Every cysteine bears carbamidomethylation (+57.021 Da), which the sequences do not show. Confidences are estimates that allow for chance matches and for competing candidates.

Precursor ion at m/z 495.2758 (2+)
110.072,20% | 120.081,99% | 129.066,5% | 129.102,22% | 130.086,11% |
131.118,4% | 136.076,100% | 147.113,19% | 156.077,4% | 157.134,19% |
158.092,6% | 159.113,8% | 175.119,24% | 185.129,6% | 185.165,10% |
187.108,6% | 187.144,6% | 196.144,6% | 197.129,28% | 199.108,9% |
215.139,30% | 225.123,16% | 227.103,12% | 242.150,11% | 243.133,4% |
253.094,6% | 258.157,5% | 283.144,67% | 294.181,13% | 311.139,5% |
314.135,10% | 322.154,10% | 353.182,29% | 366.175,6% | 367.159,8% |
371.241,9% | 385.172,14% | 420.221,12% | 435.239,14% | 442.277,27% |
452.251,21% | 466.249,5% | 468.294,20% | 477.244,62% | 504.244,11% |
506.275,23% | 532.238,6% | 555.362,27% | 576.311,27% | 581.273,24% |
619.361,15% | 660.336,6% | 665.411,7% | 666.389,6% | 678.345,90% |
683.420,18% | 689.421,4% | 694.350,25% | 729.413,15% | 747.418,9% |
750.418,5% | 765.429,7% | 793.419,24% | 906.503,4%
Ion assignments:
* 175.119 = y1 +R
* 322.154 = y2 +M(+15.99)
* 435.239 = y3 +I
* 506.275 = y4 +A
* 619.361 = y5 +L
* 747.418 = y6 +Q
* 243.133 = b2 +EL
* 158.092 = y1-NH3
* 258.157 = y2-CH4SO
* 371.241 = y3-CH4SO
* 442.277 = y4-CH4SO
* 555.362 = y5-CH4SO
* 683.420 = y6-CH4SO
* 225.123 = b2-H2O
* 353.182 = b3-H2O
* 215.139 = a2
Candidates:
1. ELQLAIM(+15.99)R | high
Modifications: oxidation on M7
Chemical formula: C42H76N12O13S
Theoretical neutral mass: 988.5376 Da
Explained intensity: 22%
Precursor neutral mass: 988.537 Da

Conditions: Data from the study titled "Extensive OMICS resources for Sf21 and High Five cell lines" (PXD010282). Species listed for the study: Spodoptera frugiperda and Trichoplusia ni. The sample: strain: Sf21; material: cells; extract: tryptic peptides, high pH reversed-phase prefractionated; method: MaxQuant Andromeda peak list, HCD FTMS. Proteins were digested with trypsin. The software merged each recognised isotope cluster into one peak at charge 1.